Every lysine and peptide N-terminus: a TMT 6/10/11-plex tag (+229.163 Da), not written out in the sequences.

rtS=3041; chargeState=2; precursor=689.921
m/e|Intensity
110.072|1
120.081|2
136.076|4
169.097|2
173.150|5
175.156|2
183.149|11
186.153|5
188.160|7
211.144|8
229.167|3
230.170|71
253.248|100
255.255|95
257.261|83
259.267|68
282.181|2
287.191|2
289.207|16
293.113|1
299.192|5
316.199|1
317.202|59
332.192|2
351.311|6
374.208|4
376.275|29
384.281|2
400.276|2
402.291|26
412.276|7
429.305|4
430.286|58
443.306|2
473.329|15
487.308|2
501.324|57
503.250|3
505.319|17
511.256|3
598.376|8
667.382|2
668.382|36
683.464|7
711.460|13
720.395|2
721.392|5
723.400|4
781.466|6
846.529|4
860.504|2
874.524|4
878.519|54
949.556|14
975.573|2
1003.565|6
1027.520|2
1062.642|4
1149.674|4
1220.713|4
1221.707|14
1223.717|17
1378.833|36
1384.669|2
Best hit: SLAPIYEK, near certain
Mods: only the fixed ones; Formula: C59[13C]8H109N11[15N]2O17; Calculated mass: 1377.8273 Da; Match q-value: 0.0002; Source protein: protein disulfide-isomerase (KIW84_064444, A0A9D4WBQ9); Organism: Pisum sativum
Assigned peaks: 230.170 is whole tag, 317.202 is b1, 430.286 is b2, 501.324 is b3, 878.519 is y5, 668.382 is y3, 1378.833 is precursor, 376.275 is y1, 402.291 is a2, 505.319 is y2, 289.207 is a1, 473.329 is a3, 949.556 is y6, 711.460 is b5, 183.149 is PI-CO internal, 211.144 is PI internal, 598.376 is b4, 683.464 is a5, 412.276 is b2-H2O, 781.466 is y4, 1003.565 is b7, 1062.642 is y7, 374.208 is PIY internal, 874.524 is b6, 846.529 is a6, 136.076 is Imm-Y, 503.250 is PIYE internal, 169.097 is AP internal, 282.181 is LAP internal, 487.308 is y2-H2O, 860.504 is y5-H2O, 975.573 is a7, 293.113 is YE internal

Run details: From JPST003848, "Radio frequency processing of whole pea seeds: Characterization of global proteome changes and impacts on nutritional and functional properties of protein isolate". Derived from Lathyrus oleraceus subsp. oleraceus. Sample conditions: material: seed protein isolate. Proteins were cut into peptides with trypsin. The data come from Q Exactive.